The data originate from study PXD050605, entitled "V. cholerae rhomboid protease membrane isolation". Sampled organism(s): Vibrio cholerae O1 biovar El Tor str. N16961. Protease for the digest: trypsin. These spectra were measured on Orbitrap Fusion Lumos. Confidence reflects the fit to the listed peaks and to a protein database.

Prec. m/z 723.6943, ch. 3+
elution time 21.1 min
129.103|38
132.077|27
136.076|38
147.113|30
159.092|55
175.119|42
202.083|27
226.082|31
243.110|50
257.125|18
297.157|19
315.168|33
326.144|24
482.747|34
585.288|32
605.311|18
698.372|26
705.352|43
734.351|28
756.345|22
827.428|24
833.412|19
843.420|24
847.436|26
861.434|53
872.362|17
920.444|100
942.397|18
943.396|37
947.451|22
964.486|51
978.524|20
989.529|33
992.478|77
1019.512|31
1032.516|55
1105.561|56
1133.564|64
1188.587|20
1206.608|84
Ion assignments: 175.119 y1; 705.352 y7; 833.412 y8; 920.444 y9; 1019.512 y10; 827.428 b7; 964.486 b8; 482.747 b8^2; 947.451 b8-17; 257.125 internal-QGA; 297.157 internal-VSQ-18; 315.168 internal-VSQ; 159.092 Imm-W
Interpretation: LDLDRVN(deam)HWVSQGASLSDR
Confidence in the match: leaning